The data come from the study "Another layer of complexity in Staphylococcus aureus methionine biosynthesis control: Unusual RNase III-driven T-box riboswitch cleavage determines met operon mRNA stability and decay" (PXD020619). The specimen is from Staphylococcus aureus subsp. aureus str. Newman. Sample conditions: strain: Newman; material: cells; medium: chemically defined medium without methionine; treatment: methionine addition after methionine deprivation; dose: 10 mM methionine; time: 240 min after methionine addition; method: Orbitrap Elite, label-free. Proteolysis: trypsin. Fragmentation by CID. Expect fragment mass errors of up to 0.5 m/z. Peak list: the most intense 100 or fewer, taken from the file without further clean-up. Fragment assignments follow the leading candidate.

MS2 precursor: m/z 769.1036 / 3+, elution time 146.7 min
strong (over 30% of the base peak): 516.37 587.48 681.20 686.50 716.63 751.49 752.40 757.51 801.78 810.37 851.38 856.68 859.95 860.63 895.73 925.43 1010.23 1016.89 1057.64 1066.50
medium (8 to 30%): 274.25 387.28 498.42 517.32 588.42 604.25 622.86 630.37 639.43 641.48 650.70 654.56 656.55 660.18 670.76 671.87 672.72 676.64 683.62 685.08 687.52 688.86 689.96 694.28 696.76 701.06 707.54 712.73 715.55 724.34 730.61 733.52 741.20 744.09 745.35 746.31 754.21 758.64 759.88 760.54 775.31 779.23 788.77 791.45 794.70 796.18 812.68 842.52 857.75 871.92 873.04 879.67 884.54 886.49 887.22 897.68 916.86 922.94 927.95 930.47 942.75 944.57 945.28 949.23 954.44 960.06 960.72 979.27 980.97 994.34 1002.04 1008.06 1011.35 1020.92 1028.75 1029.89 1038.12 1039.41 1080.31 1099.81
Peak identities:
274.25	y2
387.28	y3
498.42	y4-18
516.37	y4
517.32	y4+i
587.48	y5
588.42	y5+i
639.43	b13(2+)
641.48	b7
686.50	y6
687.52	y6+i
757.51	y7
758.64	y7+i
810.37	b17(2+)
856.68	y8
857.75	y8+i
859.95	b18(2+)
895.73	b19(2+)
960.06	b20(2+)
1016.89	b21(2+)
1028.75	y10
1066.50	b22(2+)
1099.81	y11
Best match: KVLSAAAMTYVAATAVAVAELVR (99%)
Error: +0.6 ppm; Explained intensity: 39%; Cleavages seen: 11 of 22; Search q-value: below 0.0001; Source protein: Zinc metallopeptidase (NWMN_1371, A0A0H3K868); Observed mass: 2304.289 Da; Order taken from the database: K1-A7, M8-A12, T14-A15